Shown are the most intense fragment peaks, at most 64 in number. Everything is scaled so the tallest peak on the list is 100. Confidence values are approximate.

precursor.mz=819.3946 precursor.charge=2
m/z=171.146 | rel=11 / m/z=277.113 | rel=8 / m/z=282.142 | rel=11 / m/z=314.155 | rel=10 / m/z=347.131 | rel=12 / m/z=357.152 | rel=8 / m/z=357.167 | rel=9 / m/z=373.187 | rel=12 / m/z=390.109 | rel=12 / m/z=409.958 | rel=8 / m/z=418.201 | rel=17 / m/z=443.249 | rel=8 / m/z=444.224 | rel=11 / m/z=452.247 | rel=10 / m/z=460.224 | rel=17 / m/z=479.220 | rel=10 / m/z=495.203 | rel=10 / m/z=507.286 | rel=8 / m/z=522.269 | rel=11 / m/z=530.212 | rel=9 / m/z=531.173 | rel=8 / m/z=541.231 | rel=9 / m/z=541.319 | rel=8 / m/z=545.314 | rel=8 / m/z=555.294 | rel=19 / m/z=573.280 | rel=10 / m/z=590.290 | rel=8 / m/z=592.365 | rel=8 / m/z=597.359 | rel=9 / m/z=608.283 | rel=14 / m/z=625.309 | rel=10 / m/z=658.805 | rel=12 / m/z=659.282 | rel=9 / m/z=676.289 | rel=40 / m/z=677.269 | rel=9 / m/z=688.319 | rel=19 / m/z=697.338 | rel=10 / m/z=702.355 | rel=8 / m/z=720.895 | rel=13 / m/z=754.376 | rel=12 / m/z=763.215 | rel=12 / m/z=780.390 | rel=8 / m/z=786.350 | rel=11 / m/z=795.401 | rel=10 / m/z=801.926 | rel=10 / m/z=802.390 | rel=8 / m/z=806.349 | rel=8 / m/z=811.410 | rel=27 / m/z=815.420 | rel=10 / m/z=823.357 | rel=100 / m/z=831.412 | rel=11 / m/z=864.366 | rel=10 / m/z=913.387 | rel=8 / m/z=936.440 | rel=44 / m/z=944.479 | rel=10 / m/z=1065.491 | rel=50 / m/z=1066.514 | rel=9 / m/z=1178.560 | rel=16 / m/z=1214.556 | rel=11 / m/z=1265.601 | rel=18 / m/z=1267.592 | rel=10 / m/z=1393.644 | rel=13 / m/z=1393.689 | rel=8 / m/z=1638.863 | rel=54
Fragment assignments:
* 823.357 = y6
* 1065.491 = y8
* 936.440 = y7
* 676.289 = y5
* 555.294 = b5-18
* 688.319 = y11-18^2
* 1265.601 = y10
* 418.201 = y3
* 460.224 = b4
* 1178.560 = y9
* 1393.644 = y11
* 373.187 = b3
* 815.420 = b7
* 697.338 = y11^2
* 944.479 = b8-18
* 530.212 = y4-17
* 443.249 = internal SLEL
* 702.355 = b6
ID: MLQSLELFEENER (prob. 0.99)
Modifications: none
Molecular formula: C70H112N18O25S
Precursor mass error: -1.2 ppm
Intensity explained: 45%
Bonds covered: 8 of 12
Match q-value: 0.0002
Measured neutral mass: 1636.775 Da
Residues whose order the peaks leave open: M1-L2, N11-R13

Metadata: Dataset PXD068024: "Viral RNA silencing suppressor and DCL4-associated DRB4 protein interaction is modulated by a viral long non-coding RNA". The sample originates from Nicotiana benthamiana. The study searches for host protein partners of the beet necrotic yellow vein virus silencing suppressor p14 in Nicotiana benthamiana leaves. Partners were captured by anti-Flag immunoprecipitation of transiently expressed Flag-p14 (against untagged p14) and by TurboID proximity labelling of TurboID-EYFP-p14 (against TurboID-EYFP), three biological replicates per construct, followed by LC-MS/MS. Sample conditions: material: leaf; treatment: TurboID-EYFP-p14 (bait); extract: streptavidin enrichment of biotinylated proteins; dose: 200 µM biotin; time: 40 h post-infiltration plus 6 h biotin; method: timsTOF Pro 2, DDA. The protease here was trypsin.